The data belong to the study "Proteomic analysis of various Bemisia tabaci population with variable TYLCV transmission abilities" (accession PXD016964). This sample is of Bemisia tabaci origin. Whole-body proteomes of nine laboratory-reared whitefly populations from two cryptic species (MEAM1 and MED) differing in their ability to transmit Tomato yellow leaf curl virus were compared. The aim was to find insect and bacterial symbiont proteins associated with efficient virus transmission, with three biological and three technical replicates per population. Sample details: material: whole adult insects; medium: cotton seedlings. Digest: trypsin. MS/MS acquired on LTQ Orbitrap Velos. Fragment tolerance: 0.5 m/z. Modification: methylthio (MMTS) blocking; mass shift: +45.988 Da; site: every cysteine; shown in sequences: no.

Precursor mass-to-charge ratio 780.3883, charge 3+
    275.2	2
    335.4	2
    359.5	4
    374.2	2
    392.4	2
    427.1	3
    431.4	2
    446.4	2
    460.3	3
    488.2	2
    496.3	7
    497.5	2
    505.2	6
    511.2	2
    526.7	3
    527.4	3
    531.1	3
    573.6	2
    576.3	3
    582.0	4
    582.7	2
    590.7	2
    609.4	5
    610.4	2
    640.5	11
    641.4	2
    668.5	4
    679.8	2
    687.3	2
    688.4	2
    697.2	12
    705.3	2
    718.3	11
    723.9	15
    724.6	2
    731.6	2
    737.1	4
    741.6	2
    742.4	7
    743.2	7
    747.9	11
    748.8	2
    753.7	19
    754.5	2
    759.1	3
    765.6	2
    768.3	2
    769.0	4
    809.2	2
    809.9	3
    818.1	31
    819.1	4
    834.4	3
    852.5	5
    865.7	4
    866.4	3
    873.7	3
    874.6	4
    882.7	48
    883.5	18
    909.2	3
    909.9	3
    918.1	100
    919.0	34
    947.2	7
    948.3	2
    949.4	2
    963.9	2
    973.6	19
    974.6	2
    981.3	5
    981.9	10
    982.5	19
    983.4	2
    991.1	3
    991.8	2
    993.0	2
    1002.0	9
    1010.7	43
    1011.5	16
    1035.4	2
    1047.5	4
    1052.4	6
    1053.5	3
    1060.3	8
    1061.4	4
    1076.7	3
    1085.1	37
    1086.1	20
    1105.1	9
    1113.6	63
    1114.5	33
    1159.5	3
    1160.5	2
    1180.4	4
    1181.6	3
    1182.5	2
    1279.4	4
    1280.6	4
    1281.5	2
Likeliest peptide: IGCGQAEELIVQAENELHLAR, confident
PTMs: only the fixed ones
Calculated mass: 2338.1410 Da
Precursor mass error: +0.9 ppm
Explained intensity: 56%
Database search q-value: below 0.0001
From protein: NADH dehydrogenase [ubiquinone] 1 alpha subcomplex subunit 5 (BEMITA_LOCUS3061, A0A9P0EXS6)
Residues the ladder does not order: G4-Q5, N15-L17, A20-R21
Identified fragments: 496.3: y4 | 497.5: y4 M+1 | 505.2: b5 | 576.3: b6 | 640.5: y11++ | 697.2: y12++ | 723.9: y19+++ | 753.7: y13++ | 818.1: y14++ | 852.5: y7 | 882.7: y15++ | 918.1: y16++ | 947.2: b9 | 948.3: b9 M+1 | 981.3: y8 | 981.9: y17++ or b18-H2O++ | 991.1: b18++ | 1010.7: y18++ | 1047.5: b19++ | 1052.4: y9 | 1053.5: y9 M+1 | 1060.3: b10 | 1061.4: b10 M+1 | 1085.1: y19++ | 1113.6: y20++ | 1159.5: b11 | 1160.5: b11 M+1 | 1180.4: y10 | 1181.6: y10 M+1